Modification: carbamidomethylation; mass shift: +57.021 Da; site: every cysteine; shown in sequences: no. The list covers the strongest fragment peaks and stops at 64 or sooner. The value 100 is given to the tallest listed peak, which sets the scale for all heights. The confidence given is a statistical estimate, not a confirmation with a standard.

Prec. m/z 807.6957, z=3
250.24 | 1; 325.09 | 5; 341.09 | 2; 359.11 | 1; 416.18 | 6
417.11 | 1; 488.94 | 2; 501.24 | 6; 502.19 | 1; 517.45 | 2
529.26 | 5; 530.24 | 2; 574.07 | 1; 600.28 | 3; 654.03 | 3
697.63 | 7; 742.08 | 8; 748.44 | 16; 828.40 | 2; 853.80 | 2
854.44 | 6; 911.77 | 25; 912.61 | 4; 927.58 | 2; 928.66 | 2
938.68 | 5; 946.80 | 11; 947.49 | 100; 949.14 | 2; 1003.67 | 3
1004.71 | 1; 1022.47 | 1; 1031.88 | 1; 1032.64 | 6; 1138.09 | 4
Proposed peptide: (-17.03)-QSCGIADLVTSCLGGRNNRCAE [confident]
Mods: cyclisation to pyroglutamate on the N-terminus; Formula: C94H157N33O36S3; Theoretical neutral mass: 2420.0631 Da; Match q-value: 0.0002; Protein: Glycerol-3-phosphate dehydrogenase [NAD(+)] 1 (gpd1, P21696); Residues: 281-302; Species: Schizosaccharomyces pombe; Observed mass: 2420.065 Da; Residues the ladder does not order: Q1-G4, D7-T10, C12-N17, N18-E22
Fragment ions: y5++ = 325.09 | y11++ = 654.03 | y12++ = 697.63 | y16++ = 911.77 | y17++ = 946.80 | y18++ = 1003.67 | b4 = 416.18 | b5 = 529.26 | b6 = 600.28 | a5 = 501.24 | b4 isotope = 417.11 | b5 isotope = 530.24

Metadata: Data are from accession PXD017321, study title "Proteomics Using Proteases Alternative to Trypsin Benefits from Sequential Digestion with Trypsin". Sample: Schizosaccharomyces pombe OY26. The sample: strain: oy26; material: whole cell lysate; extract: in-gel digest with GluC. Digestion of the proteins employed Glu-C. Fragmentation was carried out by CID, with LTQ Orbitrap Elite as the instrument. Fragment tolerance: 0.5 m/z.